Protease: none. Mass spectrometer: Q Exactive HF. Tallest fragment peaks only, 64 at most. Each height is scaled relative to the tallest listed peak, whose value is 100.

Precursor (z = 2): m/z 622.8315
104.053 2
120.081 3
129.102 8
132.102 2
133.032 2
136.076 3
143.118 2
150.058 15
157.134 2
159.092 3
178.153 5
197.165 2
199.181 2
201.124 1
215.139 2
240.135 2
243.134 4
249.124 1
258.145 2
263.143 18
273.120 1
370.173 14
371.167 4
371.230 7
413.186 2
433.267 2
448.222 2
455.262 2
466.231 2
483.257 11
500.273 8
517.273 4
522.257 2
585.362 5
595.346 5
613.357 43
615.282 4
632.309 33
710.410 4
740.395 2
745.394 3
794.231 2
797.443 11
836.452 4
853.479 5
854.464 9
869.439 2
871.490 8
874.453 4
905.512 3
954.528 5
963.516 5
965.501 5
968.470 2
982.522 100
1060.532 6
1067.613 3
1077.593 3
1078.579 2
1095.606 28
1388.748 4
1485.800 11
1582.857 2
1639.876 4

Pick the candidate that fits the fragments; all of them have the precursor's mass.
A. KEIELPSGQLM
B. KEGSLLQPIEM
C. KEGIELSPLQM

A (KEIELPSGQLM). Matched ions (b and y): 14 for A, 4 for B and 4 for C.

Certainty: 99%
Annotated peaks:
y1 +M	150.058
y2 +L	263.143
y4 +GQ	448.222
y6 +PS	632.309
y7 +L	745.394
b2 +KE	258.145
b3 +I	371.230
b4 +E	500.273
b5 +L	613.357
b6 +P	710.410
b7 +S	797.443
b8 +G	854.464
b9 +Q	982.522
b10 +L	1095.606
y6-17	615.282
b2-18	240.135
b5-18	595.346
b8-18	836.452
b9-17	965.501
b10-18	1077.593
b10-17	1078.579
a5	585.362
a9	954.528
a10	1067.613
EI-28 internal	215.139
EI internal	243.134
SGQ internal	273.120
PSGQ internal	370.173
PSGQL internal	483.257
imm M	104.053